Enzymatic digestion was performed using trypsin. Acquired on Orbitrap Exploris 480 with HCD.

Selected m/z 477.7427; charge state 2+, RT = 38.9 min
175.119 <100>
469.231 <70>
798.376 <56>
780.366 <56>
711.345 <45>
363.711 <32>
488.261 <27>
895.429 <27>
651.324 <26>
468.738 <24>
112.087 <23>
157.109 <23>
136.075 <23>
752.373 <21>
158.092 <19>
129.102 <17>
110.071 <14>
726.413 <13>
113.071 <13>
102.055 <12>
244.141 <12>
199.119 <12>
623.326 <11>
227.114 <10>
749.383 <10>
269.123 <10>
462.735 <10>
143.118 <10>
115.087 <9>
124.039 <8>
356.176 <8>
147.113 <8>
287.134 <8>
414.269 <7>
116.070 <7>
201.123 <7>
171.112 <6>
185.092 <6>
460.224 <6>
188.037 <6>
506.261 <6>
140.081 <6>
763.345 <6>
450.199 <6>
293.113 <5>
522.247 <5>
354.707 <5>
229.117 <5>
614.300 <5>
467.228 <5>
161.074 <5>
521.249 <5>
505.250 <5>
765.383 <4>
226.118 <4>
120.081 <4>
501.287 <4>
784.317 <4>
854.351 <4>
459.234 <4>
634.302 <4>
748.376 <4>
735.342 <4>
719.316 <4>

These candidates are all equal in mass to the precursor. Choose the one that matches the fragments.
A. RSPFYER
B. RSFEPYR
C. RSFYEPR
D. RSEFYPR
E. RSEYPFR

The answer is RSPFYER, option A. How many b and y ions match? 9 for A, 6 for B, 6 for C, 6 for D and 6 for E.

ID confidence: 0.99
Peak annotations:
* 102.055 = imm. E
* 112.087 = imm. R-17
* 120.081 = imm. F
* 136.075 = imm. Y
* 157.109 = y1-18
* 158.092 = y1-17
* 175.119 = y1
* 185.092 = SP internal
* 227.114 = b2-17
* 244.141 = b2
* 287.134 = y2-17
* 293.113 = YE internal
* 356.176 = y5^2+
* 450.199 = y3-17
* 467.228 = y3
* 468.738 = p-18^2+
* 469.231 = p-17^2+
* 488.261 = b4
* 623.326 = a5
* 634.302 = b5-17
* 651.324 = b5
* 711.345 = y5
* 752.373 = a6
* 763.345 = b6-17
* 780.366 = b6
* 798.376 = y6